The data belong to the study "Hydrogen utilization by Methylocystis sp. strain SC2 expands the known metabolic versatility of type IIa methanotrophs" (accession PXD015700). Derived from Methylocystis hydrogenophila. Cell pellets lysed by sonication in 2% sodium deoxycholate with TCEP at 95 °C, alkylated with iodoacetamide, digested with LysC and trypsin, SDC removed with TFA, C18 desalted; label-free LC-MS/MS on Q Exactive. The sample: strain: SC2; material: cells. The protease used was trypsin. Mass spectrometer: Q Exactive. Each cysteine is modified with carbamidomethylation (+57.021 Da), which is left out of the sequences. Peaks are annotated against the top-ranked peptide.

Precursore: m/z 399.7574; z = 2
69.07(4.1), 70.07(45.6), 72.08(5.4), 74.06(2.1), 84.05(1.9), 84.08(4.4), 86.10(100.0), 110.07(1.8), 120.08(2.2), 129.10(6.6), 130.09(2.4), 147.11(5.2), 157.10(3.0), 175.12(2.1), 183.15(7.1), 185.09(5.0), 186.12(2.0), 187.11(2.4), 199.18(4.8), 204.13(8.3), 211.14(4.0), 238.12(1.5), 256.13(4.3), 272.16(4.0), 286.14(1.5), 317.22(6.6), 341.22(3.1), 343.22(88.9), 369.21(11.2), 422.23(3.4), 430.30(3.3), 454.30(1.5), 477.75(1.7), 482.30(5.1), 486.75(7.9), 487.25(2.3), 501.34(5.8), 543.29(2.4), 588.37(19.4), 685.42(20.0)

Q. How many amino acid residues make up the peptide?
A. Peptide length = 8 residues.

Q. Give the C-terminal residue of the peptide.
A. Residue: lysine (K).

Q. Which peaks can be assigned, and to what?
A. 147.11 (y1+); 204.13 (y2+); 317.22 (y3+); 430.30 (y4+); 501.34 (y5+); 588.37 (y6+); 685.42 (y7+); 343.22 (y7++); 211.14 (b2+); 369.21 (b4+); 482.30 (b5+); 129.10 (y1-H2O+); 130.09 (y1-NH3+); 186.12 (y2-H2O+); 187.11 (y2-NH3+); 183.15 (a2+); 341.22 (a4+); 454.30 (a5+); 157.10 (internal PS-CO); 185.09 (internal PS); 238.12 (internal PSA-H2O); 256.13 (internal PSA); 272.16 (internal SAL); 70.07 (imm(P)); 84.08 (imm(K-NH3)); 86.10 (imm(L/I))

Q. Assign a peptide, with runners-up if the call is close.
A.
#1 IPSALIGK	firm

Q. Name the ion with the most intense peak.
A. Identity of m/z 86.10: imm(L/I) - the immonium ion of leucine or isoleucine.

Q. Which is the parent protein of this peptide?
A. Thiol:disulfide interchange protein (LMG27198_03630, A0A9W6LQH4, Methylocystis echinoides), residues 39 to 46; number of other genes with the same peptide: 2.

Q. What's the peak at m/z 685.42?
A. The signal at m/z 685.42 corresponds to y7+, namely the last 7 residues (PSALIGK), charge 1+.

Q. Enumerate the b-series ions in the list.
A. b2, b4 and b5.